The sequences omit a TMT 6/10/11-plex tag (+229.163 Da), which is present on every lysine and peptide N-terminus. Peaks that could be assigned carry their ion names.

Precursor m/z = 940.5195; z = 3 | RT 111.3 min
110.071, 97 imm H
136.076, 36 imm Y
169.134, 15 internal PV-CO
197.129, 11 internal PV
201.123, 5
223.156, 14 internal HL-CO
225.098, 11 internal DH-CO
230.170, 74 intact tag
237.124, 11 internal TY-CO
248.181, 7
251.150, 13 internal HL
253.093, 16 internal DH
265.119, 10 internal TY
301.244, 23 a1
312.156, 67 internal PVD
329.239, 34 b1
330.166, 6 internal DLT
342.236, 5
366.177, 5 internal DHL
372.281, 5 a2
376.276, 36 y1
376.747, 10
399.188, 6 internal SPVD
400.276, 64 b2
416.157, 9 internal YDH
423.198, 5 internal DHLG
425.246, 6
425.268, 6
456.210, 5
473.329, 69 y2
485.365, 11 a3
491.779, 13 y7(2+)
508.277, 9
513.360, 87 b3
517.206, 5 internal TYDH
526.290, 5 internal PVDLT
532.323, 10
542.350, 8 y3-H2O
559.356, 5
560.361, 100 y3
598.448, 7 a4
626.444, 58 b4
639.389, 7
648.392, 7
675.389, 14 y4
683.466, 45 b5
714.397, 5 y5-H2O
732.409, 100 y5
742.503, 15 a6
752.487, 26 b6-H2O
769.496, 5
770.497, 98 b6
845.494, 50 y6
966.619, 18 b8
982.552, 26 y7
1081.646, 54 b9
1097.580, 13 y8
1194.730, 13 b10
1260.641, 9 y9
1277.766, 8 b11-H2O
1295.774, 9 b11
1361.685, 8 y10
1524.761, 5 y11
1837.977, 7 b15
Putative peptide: VALIGSPVDLTYTYDHLGDSPK (0.90)
Chemical formula: C123[13C]8H205N27[15N]2O39; Calculated monoisotopic mass: 2818.5159 Da; Intensity explained: 94%; Backbone bonds with an ion: 20 of 21; Protein match: NADH-ubiquinone oxidoreductase 75 kDa subunit, mitochondrial (NDUFS1, P28331); Protein's organism: Homo sapiens; Measured neutral mass: 2818.537 Da

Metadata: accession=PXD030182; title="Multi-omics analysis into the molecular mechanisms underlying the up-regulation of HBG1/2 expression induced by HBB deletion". Taxonomy: Homo sapiens. Conditions of this sample: strain: HUDEP2; material: cells; mixed conditions: wild type and HBB knockout. Digestion protease: trypsin. The spectra come from LTQ Orbitrap, and fragmentation was by HCD.